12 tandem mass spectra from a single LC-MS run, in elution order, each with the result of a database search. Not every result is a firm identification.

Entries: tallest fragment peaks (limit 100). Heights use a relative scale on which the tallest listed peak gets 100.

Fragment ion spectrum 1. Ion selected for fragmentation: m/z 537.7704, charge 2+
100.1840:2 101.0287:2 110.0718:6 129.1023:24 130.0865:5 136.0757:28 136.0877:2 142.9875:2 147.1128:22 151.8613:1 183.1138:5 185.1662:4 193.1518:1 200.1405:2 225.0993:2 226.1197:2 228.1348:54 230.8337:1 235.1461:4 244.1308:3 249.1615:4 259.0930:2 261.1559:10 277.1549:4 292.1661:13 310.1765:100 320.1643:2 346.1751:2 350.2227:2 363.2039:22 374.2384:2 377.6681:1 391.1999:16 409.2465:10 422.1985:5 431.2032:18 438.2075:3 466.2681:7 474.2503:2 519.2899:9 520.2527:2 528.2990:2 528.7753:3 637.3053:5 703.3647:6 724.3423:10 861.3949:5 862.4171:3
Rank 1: no confident match

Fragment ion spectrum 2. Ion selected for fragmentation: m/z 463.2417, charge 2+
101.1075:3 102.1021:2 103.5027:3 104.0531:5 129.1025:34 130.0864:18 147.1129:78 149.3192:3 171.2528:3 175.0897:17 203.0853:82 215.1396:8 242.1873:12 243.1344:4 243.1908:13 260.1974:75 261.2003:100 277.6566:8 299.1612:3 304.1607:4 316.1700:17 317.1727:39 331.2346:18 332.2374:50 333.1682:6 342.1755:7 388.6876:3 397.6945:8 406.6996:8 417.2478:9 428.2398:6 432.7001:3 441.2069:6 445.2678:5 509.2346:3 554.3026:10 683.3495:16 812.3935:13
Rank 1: LEEHIER (probable)
Calculated mass: 924.4665 Da | Precursor mass error: +2.5 ppm | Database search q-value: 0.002 | Source protein: Branched-chain-amino-acid aminotransferase (ilvE, Q6M0Y6)
Assignments: y_2 (304.1607) | y_3 (417.2478) | y_4 (554.3026) | y_4^2 (277.6566) | y_5 (683.3495) | y_5^2 (342.1755) | y_6 (812.3935) | y_6^2 (406.6996) | b_2 (243.1344) | b_4 (509.2346) | y_5-H2O^2 (333.1682) | y_6-H2O^2 (397.6945) | a_2 (215.1396)

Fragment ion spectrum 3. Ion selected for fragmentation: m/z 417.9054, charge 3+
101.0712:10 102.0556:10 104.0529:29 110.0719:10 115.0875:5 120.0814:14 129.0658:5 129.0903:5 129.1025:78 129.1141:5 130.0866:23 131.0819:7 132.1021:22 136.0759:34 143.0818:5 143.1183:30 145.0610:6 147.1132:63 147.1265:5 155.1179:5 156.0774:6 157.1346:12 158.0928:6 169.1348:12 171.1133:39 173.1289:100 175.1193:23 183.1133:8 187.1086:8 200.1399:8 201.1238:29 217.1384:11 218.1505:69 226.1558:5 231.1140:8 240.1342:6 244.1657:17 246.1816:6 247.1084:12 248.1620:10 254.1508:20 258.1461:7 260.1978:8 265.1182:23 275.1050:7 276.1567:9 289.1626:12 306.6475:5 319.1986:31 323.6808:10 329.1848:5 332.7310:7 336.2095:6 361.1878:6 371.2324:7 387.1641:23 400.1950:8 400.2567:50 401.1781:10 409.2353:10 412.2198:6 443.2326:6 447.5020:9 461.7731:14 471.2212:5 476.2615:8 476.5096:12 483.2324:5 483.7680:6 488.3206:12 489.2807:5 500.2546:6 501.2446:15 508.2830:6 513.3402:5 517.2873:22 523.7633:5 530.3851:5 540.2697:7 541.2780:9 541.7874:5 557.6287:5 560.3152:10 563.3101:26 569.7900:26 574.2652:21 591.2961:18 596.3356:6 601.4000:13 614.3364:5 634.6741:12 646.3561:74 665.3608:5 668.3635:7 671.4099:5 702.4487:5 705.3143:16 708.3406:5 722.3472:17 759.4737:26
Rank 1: SLEYGTLNKVK (confident)
Calculated mass: 1250.6871 Da | Precursor mass error: +5.8 ppm | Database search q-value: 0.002 | Source protein: 7-cyano-7-deazaguanine synthase (queC, Q6M0P3)
Assignments: y_1 (147.1132) | y_2 (246.1816) | y_4 (488.3206) | y_5 (601.4000) | y_6 (702.4487) | y_7 (759.4737) | y_8^2 (461.7731) | b_2 (201.1238) | y_1-H2O (129.1025) | y_1-NH3 (130.0866) | y_7-H2O^2 (371.2324) | y_9-H2O^2 (517.2873) | b_2-H2O (183.1133) | a_2 (173.1289) | TLN internal (329.1848) | imm(E) (102.0556) | imm(Y) (136.0759)

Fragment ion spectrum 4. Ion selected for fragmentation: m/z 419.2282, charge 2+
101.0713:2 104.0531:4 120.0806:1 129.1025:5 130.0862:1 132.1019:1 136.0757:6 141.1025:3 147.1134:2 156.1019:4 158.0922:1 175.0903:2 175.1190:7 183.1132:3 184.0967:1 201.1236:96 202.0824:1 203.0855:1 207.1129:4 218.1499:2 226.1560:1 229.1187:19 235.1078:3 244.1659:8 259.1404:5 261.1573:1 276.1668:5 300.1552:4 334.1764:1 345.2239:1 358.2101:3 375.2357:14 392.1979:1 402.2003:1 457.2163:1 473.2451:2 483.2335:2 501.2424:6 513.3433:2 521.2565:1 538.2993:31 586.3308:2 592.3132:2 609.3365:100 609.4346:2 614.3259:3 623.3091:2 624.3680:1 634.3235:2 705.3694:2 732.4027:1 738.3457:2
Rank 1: DIAYVTR (probable)
Calculated mass: 836.4392 Da | Precursor mass error: +3.1 ppm | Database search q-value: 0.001 | Source protein: Methanogenesis marker protein 7 (MMP0421, Q6M050)
Assignments: y_1 (175.1190) | y_2 (276.1668) | y_3 (375.2357) | y_4 (538.2993) | y_5 (609.3365) | b_2 (229.1187) | b_3 (300.1552) | y_1-NH3 (158.0922) | y_2-NH3 (259.1404) | y_3-NH3 (358.2101) | y_5-NH3 (592.3132) | a_2 (201.1236) | AY-CO internal (207.1129) | AY internal (235.1078) | AYV internal (334.1764) | imm(Y) (136.0757)

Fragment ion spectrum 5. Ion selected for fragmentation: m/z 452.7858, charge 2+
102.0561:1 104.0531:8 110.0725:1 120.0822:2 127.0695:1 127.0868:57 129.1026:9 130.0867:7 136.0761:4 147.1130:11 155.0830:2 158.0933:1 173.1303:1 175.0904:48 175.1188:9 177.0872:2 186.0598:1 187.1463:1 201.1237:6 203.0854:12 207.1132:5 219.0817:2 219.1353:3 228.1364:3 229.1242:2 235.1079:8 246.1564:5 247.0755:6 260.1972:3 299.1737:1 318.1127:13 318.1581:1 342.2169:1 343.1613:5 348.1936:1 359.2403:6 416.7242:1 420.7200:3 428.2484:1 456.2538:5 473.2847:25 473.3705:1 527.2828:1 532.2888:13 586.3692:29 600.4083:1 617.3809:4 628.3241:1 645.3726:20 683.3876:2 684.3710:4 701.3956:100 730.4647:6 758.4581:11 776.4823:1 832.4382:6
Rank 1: not identified

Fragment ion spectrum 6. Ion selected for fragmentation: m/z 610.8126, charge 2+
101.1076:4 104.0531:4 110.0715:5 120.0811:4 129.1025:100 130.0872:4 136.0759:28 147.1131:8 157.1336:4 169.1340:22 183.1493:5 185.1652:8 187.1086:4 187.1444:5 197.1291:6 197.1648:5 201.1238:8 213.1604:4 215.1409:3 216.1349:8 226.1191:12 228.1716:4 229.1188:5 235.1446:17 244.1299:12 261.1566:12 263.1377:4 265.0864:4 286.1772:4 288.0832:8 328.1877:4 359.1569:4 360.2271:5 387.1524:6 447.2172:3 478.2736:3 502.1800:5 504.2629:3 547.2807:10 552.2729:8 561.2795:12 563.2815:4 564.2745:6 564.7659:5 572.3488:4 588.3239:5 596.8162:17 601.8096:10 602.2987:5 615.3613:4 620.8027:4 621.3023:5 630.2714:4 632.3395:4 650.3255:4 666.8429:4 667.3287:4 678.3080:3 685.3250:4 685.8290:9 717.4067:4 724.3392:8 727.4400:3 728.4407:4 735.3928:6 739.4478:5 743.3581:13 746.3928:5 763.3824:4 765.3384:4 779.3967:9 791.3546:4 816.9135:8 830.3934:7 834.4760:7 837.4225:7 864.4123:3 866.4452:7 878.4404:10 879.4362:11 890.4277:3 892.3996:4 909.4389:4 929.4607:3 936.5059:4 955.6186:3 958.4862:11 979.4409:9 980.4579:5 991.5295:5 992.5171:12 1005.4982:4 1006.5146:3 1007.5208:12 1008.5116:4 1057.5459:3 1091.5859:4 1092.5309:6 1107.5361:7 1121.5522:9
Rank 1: KDVDATMWVR (unlikely)
Assignments: y_6 (763.3824) | y_9 (1092.5309) | b_2 (244.1299) | b_2-H2O (226.1191) | a_1 (101.1076) | a_2 (216.1349) | prec-H2O^2 (601.8096) | prec-NH3^2 (602.2987) | imm(M) (104.0531)

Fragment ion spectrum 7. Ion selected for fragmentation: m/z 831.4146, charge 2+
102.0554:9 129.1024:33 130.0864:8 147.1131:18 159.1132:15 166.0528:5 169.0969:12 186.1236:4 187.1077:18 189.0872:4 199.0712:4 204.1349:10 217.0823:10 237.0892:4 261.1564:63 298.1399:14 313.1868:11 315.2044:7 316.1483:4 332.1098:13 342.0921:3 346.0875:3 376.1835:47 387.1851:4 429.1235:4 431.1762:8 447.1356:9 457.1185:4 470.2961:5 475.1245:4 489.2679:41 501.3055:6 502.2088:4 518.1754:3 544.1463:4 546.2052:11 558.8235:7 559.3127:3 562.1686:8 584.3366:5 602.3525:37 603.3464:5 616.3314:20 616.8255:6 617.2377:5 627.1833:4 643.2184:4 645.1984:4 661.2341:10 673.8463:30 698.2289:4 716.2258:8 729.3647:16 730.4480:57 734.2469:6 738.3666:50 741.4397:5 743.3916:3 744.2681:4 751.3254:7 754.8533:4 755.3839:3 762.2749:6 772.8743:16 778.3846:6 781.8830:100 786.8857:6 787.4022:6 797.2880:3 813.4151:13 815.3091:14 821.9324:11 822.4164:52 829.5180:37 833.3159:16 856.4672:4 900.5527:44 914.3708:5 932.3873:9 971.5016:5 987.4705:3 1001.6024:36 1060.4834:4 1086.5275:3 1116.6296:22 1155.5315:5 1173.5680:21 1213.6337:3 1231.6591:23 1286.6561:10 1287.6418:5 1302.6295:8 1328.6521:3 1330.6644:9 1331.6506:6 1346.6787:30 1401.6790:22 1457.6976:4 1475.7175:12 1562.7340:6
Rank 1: no peptide assigned

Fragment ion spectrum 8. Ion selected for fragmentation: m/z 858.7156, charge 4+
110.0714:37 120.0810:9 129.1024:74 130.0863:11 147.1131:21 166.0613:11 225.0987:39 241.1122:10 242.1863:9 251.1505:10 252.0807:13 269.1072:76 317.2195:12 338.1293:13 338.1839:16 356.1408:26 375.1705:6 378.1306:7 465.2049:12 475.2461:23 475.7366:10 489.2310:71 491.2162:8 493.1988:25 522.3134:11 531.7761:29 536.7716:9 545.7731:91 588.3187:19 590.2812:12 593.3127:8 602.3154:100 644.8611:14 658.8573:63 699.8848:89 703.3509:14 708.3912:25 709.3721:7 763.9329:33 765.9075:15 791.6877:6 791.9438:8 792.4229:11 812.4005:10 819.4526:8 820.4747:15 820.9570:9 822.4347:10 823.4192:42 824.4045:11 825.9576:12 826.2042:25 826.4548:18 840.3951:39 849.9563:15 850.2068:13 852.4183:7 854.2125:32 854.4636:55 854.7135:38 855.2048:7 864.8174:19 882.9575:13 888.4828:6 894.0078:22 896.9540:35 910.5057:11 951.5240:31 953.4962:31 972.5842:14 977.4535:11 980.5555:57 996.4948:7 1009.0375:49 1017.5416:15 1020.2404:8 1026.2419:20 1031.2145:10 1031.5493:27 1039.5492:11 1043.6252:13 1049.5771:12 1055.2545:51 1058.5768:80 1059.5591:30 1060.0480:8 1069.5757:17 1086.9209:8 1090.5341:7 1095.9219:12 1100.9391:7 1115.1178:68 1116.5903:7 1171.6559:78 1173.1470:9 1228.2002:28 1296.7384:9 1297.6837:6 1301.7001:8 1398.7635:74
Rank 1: MHSHPLHHLLIVDDFLKPEEAGTLRVEGIK (probable); else MHSHPLHHLLIVDDFLKPEEAGTLRVDAIK (unlikely)
More than one peptide fits the precursor and some of the fragments.
Calculated mass: 3430.8184 Da | Precursor mass error: +4.3 ppm | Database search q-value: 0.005 | Source protein: Coenzyme F420 hydrogenase subunit alpha (fruA, Q6LXG9)
Assignments under the best match: y_1 (147.1131) | y_3 (317.2195) | y_9 (972.5842) | y_10 (1043.6252) | y_10^2 (522.3134) | y_12 (1301.7001) | y_13 (1398.7635) | y_13^2 (699.8848) | y_14^2 (763.9329) | y_15^2 (820.4747) | y_16^2 (894.0078) | y_17^2 (951.5240) | y_18^2 (1009.0375) | y_19^2 (1058.5768) | y_20^2 (1115.1178) | y_21^2 (1171.6559) | y_22^2 (1228.2002) | y_23^2 (1296.7384) | y_23^3 (864.8174) | y_24^3 (910.5057) | y_26^3 (980.5555) | y_27^3 (1026.2419) | y_28^3 (1055.2545) | y_28^4 (791.6877) | y_29^3 (1100.9391) | y_29^4 (825.9576) | b_2 (269.1072) | b_3 (356.1408) | b_4 (493.1988) | b_7 (840.3951) | b_8 (977.4535) | b_8^2 (489.2310) | b_9 (1090.5341) | b_9^2 (545.7731) | b_10^2 (602.3154) | b_11^2 (658.8573) | b_12^2 (708.3912) | b_13^2 (765.9075) | b_14^2 (823.4192) | b_15^2 (896.9540) | b_16^2 (953.4962) | b_17^2 (1017.5416) | b_29^3 (1095.9219) | y_1-H2O (129.1024) | y_1-NH3 (130.0863) | y_2-H2O (242.1863) | b_3-H2O (338.1293) | b_9-H2O^2 (536.7716) | b_10-H2O^2 (593.3127) | a_2 (241.1122) | a_4 (465.2049) | a_7 (812.4005) | prec-H2O^4 (854.2125) | prec-NH3^4 (854.4636) | HS internal (225.0987) | LH internal (251.1505) | DDF internal (378.1306) | DDFL internal (491.2162) | imm(H) (110.0714) | imm(F) (120.0810) | y_28^4+i (791.9438) | y_29^4+i (826.2042) | y_29^4+2i (826.4548) | prec-NH3^4+i (854.7135)

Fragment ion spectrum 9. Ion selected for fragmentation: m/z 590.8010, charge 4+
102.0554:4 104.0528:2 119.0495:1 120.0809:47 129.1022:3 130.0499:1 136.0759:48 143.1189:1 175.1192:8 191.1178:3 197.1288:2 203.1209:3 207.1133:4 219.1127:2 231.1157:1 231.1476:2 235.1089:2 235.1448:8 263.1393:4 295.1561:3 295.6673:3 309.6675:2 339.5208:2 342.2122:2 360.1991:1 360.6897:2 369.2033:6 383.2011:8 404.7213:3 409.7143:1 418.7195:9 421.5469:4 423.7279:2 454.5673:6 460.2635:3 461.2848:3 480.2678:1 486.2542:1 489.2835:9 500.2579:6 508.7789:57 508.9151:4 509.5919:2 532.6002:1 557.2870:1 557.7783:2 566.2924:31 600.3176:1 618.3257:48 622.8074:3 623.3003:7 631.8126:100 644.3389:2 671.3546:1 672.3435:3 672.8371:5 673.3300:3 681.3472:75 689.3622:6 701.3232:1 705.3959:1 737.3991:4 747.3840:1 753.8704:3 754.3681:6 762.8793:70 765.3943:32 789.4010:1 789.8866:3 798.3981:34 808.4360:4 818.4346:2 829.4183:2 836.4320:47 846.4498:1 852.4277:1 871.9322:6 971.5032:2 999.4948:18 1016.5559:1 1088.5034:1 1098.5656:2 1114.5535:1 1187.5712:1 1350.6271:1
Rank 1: unassigned

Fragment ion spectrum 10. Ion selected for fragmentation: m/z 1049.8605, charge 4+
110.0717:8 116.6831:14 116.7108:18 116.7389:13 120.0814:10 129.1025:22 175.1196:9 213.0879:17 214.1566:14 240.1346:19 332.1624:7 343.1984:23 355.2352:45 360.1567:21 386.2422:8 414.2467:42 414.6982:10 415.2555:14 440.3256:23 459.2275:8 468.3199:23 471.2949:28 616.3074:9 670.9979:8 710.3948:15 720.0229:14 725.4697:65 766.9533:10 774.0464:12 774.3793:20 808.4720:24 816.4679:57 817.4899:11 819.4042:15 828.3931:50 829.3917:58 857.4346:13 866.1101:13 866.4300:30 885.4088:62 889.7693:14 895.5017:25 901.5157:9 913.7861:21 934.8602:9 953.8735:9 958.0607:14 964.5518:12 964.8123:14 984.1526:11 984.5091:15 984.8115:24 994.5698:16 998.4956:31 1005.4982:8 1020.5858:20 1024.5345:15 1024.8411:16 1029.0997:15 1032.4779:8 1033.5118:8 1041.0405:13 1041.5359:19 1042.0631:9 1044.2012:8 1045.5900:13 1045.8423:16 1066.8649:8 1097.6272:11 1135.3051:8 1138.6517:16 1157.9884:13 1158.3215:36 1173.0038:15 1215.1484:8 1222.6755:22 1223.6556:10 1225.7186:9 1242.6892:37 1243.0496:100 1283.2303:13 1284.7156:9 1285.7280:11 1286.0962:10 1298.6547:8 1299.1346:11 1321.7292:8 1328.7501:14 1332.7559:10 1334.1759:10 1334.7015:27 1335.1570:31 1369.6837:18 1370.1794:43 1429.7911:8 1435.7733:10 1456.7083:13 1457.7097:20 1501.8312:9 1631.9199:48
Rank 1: not identified
Some peaks fit a peptide that may have been co-isolated: AILGLPVNVDIVSPGASHVIK [z=2] - b_4 (355.2352) | b_5 (468.3199) | y_8 (808.4720) | y_9 (895.5017) | y_10 (994.5698) | y_12 (1222.6755) | y_16 (1631.9199)

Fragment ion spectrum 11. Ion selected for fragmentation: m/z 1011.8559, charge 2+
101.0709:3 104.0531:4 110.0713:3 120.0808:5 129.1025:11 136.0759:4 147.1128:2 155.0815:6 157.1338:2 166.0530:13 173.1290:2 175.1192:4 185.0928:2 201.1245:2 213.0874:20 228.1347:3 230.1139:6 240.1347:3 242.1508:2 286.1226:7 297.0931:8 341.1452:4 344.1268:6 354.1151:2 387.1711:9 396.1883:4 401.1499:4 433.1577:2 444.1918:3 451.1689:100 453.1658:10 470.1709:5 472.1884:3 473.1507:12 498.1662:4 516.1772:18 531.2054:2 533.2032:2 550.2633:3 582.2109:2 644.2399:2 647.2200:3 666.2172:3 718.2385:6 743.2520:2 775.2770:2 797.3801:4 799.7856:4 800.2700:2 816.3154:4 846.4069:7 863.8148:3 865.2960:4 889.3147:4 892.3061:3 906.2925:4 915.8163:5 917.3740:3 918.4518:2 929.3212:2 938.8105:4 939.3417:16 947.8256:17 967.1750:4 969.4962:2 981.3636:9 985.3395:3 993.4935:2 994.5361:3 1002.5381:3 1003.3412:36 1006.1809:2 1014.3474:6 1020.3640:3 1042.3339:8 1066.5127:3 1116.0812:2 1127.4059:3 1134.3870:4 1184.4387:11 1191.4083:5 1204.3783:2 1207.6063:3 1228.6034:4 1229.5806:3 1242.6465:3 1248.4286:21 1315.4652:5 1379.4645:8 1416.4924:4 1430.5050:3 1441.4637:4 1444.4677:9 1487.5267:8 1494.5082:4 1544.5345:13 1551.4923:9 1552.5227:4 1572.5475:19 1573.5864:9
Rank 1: no reliable match

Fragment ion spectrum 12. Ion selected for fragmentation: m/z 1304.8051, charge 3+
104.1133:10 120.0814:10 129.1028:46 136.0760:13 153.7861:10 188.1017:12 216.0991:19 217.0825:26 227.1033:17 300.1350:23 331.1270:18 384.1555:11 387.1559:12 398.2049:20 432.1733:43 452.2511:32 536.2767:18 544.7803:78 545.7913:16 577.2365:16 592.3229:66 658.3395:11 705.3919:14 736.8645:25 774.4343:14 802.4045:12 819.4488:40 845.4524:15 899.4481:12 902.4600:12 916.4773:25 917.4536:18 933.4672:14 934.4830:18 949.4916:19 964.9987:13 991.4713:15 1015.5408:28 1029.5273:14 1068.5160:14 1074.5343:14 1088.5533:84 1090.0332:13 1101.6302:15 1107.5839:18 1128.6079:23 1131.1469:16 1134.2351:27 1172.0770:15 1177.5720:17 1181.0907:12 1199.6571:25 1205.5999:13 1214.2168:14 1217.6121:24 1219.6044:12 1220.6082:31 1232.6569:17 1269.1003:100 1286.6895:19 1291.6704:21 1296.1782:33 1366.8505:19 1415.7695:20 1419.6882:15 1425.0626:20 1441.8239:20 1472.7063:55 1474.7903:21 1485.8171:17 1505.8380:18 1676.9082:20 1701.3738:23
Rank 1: no confident match

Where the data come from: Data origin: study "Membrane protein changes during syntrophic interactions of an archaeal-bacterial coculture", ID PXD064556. Species in the dataset: Nitratidesulfovibrio vulgaris str. Hildenborough and Methanococcus maripaludis S2. Sample conditions: treatment: monoculture; material: whole cells; medium: CCMA medium, anaerobic, 37 °C; time: stationary phase. For digestion, trypsin was used. MS instrument: Orbitrap Exploris 480 | fragmentation: HCD.